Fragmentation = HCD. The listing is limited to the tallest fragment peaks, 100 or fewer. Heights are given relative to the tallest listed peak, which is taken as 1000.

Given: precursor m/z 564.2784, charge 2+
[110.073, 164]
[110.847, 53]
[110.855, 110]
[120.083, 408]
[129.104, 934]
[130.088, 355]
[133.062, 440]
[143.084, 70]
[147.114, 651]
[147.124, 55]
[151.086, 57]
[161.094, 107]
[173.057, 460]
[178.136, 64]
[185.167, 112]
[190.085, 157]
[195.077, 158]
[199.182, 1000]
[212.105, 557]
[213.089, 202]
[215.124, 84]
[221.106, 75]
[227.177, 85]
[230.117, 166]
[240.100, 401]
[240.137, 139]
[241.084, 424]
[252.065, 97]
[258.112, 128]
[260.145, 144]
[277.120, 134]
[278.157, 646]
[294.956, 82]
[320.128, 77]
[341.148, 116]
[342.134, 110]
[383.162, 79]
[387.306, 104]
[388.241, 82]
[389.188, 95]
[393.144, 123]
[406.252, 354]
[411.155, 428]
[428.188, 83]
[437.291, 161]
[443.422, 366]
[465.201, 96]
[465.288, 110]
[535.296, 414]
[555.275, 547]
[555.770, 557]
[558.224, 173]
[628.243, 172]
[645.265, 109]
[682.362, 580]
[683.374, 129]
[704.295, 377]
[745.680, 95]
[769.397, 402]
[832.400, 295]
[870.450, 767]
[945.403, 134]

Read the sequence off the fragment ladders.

The neutral mass calculated from the precursor m/z 564.2784 and charge 2+ is 1126.542 Da.

y ladder, starting at 19.018 for water plus a proton, read from the C-terminus:
y1 147.114: +128.096 = K
y2 278.157: +131.043 = M
y3 406.252: +128.095 = K
y4 535.296: +129.044 = E
y5 682.362: +147.066 = F
y6 769.397: +87.035 = S
y7 870.450: +101.053 = T
From: last y ion; to: whole peptide (MH+); difference: 257.10 = a gap (could be A + W, or C(+57.02) + P, or E + Q, in either order)

Result: <257.10>TSFEKMK, incomplete where a mass is shown.

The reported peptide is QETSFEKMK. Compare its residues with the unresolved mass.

The gap of 257.10 is QE, calculated 257.101.
Calculated mass 1126.533 Da; observed 1126.542 Da.

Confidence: confident
Assigned peaks:
120.083,imm F
129.104,y1-18
130.088,y1-17
147.114,y1
230.117,a2
240.100,b2-18
241.084,b2-17
258.112,b2
260.145,y2-18
277.120,FE internal
278.157,y2
341.148,b3-18
342.134,b3-17
388.241,y3-18
389.188,EKM internal
406.252,y3
428.188,b4-18
465.201,ETSF internal
535.296,y4
555.275,precursor-18^2
555.770,precursor-17^2
682.362,y5
704.295,b6-18
769.397,y6
832.400,b7-18
870.450,y7